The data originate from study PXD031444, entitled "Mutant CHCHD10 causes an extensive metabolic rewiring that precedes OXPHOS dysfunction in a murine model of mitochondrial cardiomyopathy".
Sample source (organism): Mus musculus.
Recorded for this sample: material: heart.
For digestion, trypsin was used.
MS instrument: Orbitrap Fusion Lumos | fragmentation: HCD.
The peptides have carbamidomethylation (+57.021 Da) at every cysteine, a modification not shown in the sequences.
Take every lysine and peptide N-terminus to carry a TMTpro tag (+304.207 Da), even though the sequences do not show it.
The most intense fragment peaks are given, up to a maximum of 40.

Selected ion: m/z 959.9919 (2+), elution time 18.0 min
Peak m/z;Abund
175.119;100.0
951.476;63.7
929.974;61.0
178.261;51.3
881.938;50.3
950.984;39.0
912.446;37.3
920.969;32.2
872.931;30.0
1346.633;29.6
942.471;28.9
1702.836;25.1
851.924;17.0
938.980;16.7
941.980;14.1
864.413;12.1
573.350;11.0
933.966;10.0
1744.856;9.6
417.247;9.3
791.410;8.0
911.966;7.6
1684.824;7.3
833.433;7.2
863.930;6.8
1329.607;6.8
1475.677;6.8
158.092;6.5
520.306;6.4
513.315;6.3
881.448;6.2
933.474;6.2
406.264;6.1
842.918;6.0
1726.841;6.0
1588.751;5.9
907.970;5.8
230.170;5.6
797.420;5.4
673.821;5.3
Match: TNYNDRYDEIRR (confident)
Modifications: only the fixed ones | Formula: C75[13C]7H128N24[15N]2O27 | Calculated mass: 1917.9618 Da | Precursor mass error: +3.9 ppm | Matched intensity: 52% | Backbone bonds with an ion: 8 of 11 | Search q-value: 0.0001 | Protein match: Large ribosomal subunit protein eL8 (Rpl7a, P12970) | Position in protein: 224-235 | Observed mass: 1917.969 Da
Peak assignments: 175.119 is y(1) | 573.350 is y(4) | 406.264 is b(1) | 520.306 is b(2) | 797.420 is b(4) | 912.446 is b(5) | 1346.633 is b(8) | 673.821 is b(8) 2+ | 1475.677 is b(9) | 1588.751 is b(10) | 1744.856 is b(11) | 872.931 is b(11) 2+ | 158.092 is y(1)-NH3 | 833.433 is y(6)-H2O | 1329.607 is b(8)-NH3 | 1726.841 is b(11)-H2O | 863.930 is b(11)-H2O 2+ | 864.413 is b(11)-NH3 2+ | 950.984 is parent-H2O 2+ | 951.476 is parent-NH3 2+